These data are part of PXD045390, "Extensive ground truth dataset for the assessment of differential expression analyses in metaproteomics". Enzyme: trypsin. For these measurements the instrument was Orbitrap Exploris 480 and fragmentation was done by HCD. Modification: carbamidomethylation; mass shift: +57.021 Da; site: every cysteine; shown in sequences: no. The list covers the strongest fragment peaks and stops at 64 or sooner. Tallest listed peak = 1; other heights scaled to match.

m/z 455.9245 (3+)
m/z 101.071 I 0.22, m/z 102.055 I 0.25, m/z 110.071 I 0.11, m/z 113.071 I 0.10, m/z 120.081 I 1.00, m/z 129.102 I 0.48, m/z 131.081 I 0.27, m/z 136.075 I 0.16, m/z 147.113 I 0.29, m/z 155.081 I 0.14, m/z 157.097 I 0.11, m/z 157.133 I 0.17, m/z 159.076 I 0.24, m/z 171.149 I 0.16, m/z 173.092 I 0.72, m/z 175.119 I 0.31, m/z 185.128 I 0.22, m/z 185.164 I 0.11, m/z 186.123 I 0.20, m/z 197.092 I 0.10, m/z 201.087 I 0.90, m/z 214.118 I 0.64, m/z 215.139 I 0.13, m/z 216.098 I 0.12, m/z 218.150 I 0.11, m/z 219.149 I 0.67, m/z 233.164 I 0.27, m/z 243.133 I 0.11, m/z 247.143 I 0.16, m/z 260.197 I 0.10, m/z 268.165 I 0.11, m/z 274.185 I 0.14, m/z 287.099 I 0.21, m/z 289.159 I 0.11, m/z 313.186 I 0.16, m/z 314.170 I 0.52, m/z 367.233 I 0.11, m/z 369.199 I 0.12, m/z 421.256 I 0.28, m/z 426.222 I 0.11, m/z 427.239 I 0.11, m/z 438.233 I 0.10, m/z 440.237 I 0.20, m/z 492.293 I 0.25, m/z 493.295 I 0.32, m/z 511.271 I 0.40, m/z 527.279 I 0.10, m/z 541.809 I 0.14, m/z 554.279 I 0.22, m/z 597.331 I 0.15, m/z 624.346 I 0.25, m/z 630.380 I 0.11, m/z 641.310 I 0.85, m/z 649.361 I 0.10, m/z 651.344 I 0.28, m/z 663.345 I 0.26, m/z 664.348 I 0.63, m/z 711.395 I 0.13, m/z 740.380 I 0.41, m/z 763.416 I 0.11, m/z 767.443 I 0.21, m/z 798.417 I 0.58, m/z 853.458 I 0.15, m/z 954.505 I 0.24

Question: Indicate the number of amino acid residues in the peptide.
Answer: Peptide length = 14 residues.

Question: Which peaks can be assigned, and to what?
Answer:
m/z 214.118: b2
m/z 798.417: y8
m/z 511.271: y5
m/z 175.119: y1
m/z 624.346: y6
m/z 954.505: y10
m/z 186.123: a2
m/z 440.237: y4
m/z 313.186: b3
m/z 711.395: y7
m/z 369.199: y3
m/z 110.071: imm. H
m/z 197.092: b2-NH3

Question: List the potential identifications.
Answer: VNVVGVSSLAAGHR - secure, 99%